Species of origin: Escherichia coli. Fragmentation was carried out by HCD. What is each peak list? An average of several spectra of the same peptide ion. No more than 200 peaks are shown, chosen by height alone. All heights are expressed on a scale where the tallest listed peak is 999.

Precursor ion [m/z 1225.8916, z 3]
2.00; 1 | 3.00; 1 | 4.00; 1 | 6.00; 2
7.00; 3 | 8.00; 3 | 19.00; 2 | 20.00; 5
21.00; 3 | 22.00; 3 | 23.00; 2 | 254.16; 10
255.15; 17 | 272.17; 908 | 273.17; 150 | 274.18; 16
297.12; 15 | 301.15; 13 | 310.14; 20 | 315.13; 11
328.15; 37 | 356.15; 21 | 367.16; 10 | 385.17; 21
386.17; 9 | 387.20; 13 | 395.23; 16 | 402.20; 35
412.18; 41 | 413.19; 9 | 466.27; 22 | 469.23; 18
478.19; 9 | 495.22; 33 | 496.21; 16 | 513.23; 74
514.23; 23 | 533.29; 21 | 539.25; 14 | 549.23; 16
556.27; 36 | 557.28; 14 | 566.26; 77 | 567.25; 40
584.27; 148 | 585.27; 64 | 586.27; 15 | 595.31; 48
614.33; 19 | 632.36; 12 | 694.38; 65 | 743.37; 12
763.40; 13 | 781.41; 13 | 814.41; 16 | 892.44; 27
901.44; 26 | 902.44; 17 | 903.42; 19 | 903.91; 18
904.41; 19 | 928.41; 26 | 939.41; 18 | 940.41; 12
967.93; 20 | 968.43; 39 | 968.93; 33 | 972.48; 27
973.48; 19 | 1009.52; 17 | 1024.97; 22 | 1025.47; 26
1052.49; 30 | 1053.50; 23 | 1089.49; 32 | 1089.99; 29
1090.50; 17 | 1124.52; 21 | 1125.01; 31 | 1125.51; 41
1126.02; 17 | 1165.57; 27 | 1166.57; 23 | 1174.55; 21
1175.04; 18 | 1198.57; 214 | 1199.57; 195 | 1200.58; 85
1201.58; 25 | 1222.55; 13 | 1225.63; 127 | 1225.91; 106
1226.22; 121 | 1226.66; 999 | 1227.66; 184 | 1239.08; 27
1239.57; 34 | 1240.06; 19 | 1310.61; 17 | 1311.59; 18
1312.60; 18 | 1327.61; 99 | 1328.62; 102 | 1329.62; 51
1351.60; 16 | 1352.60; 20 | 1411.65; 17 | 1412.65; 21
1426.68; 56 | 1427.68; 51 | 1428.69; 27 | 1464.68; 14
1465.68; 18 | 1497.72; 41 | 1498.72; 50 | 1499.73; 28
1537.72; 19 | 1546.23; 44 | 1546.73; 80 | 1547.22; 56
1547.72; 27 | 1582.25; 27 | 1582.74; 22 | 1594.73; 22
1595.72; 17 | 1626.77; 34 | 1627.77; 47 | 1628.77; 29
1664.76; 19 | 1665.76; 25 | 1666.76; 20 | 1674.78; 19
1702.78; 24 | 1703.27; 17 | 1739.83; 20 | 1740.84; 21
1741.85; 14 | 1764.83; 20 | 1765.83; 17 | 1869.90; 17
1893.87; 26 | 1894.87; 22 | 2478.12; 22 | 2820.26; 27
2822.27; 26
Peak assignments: 272.17 y2 | 273.17 y2 iso1 | 584.27 b6 | 1226.22 precursor(3+) iso1 | 1225.91 precursor(3+) | 566.26 b6-H2O | 513.23 b5 | 585.27 b6 iso1 | 412.18 internal PEGQ | 567.25 b6-H2O iso1 | 328.15 b3 | 556.27 a6 | 495.22 b5-H2O | 1052.49 b10 | 1628.77 b15-CH4SO | 1165.57 b11 | 1582.25 y28(2+) | 972.48 y9 | 901.44 y8 | 1665.76 y30-H2O(2+) | 1702.78 b31(2+) | 1166.57 b11 iso1 | 514.23 b5 iso1 | 1053.50 b10 iso1 | 1582.74 y28(2+) iso1 | 1594.73 y15-H2O | 356.15 internal PEE | 385.17 b4 | 1412.65 y13 | 310.14 b3-H2O | 1352.60 b24(2+) | 614.33 y5 | 1674.78 y30(2+) | 973.48 y9 iso1 | 1465.68 y14-H2O | 1312.60 b12 | 469.23 internal PEEI | 939.41 b9 | 902.44 y8 iso1 | 255.15 y2-NH3 | 1703.27 b31(2+) iso1 | 1595.72 y15-H2O iso1 | 274.18 y2 iso2 | 496.21 b5-NH3 | 814.41 y7 | 297.12 internal EGQ-H2O | 586.27 b6 iso2 | 557.28 a6 iso1 | 387.20 y3 | 743.37 y6 | 940.41 b9 iso1 | 315.13 internal EGQ | 367.16 b4-H2O | 254.16 y2-H2O | 386.17 internal EGQA | 413.19 internal PEGQ iso1
Sequence: TPEGQAPEEIIM[+15.9949]DQHEEIEAVEPDASAEQVDPR
Estimated confidence: secure
Competing matches: none
Modified residues: oxidation on M12
Chemical formula: C153H239N41O62S
Calculated mass: 3674.6530 Da
Bond coverage: 16 of 32